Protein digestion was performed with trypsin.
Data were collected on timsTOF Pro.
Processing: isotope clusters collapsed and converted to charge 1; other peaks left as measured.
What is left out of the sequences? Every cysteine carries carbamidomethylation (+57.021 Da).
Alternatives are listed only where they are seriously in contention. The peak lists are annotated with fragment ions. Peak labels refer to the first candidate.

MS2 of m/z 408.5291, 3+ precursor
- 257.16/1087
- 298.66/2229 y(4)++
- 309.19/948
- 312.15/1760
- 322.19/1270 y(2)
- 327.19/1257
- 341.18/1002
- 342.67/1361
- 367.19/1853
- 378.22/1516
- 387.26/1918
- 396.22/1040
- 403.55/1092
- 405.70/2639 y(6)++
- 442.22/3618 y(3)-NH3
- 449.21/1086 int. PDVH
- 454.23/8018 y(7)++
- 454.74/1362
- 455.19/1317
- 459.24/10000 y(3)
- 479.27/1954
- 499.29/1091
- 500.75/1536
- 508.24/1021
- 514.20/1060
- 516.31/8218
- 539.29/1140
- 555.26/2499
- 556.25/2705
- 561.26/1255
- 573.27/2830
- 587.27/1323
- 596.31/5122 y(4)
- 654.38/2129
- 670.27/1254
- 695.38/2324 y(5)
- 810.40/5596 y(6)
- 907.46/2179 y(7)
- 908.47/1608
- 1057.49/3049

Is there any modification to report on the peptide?
No, there is none to report.

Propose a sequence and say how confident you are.
- CGVPDVHHFR - 99%